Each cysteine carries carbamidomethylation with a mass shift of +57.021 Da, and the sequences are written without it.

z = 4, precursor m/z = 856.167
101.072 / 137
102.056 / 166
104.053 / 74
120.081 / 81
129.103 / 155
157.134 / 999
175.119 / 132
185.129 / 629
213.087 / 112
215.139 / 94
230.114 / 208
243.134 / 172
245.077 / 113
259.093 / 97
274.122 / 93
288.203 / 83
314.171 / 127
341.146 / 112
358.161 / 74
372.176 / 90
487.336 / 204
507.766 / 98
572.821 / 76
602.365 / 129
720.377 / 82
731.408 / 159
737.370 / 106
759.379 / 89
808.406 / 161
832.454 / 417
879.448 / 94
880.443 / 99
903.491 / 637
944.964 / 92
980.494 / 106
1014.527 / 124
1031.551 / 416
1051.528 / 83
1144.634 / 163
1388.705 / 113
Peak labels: 101.072: imm. Q; 102.056: imm. E; 104.053: imm. M; 157.134: a2; 175.119: y1; 185.129: b2; 215.139: internal LE-CO; 230.114: internal TQ; 243.134: internal LE; 245.077: internal ED; 259.093: internal EE; 288.203: y2; 314.171: b3; 358.161: internal LED; 372.176: internal LEE; 487.336: y4; 507.766: y9-NH3^2+; 572.821: y10^2+; 602.365: y5; 731.408: y6; 759.379: y13^2+; 832.454: y7; 880.443: y15^2+; 903.491: y8; 944.964: y16^2+; 1014.527: y9-NH3; 1031.551: y9; 1144.634: y10; 1388.705: y12
Match: ALETQMEEMKTQLEELEDELQATEDAKLR
ID confidence: 99%
Could also be: n/a
Calculated monoisotopic mass: 3420.6276 Da
Matched intensity: 84%
Bonds covered: 15 of 28
Organism: Homo sapiens
Precursor neutral mass: 3420.639 Da

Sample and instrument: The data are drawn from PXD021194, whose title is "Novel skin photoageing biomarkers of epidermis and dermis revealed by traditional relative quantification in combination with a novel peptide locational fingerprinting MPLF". The sample under study is from Homo sapiens. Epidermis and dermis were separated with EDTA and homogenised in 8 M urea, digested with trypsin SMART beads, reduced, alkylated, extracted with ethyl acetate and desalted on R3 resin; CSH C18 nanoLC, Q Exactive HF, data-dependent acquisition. The protein sample was treated with trypsin for digestion.